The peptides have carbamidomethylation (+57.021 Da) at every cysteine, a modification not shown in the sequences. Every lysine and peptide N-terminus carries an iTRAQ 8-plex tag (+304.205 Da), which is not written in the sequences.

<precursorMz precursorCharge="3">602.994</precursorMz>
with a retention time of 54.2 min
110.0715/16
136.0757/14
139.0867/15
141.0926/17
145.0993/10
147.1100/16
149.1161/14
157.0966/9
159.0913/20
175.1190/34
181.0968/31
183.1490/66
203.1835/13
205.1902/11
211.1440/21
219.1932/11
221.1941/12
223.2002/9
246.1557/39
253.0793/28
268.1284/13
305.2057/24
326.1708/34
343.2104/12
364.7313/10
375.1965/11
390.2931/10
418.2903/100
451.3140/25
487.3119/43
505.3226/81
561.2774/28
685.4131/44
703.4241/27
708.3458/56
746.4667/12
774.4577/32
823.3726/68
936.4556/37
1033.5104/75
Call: LSPTAPLDFWEAR, 99%
PTMs: only the fixed ones
Chemical formula: C77[13C]7H127N20[15N]O23
Calculated monoisotopic mass: 1805.9619 Da
Share of listed intensity explained: 72%
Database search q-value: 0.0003
Cleavage: one end was not made by the enzyme
Residues whose order the peaks leave open: P3-T4
Matched peaks:
* 159.0913 = imm W
* 175.1190 = y1
* 183.1490 = PL-CO internal
* 211.1440 = PL internal
* 246.1557 = y2
* 326.1708 = PLD internal
* 375.1965 = y3
* 418.2903 = b1
* 487.3119 = b2-H2O
* 505.3226 = b2
* 561.2774 = y4
* 685.4131 = b4-H2O
* 703.4241 = b4
* 708.3458 = y5
* 746.4667 = a5
* 774.4577 = b5
* 823.3726 = y6
* 936.4556 = y7
* 1033.5104 = y8

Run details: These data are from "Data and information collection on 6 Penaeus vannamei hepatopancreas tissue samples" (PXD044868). Origin (species): Penaeus vannamei. Conditions of this sample: material: hepatopancreas; treatment: white spot syndrome virus infection; time: 12 h post infection. Proteins were cut into peptides with trypsin. Spectra were acquired on Q Exactive HF.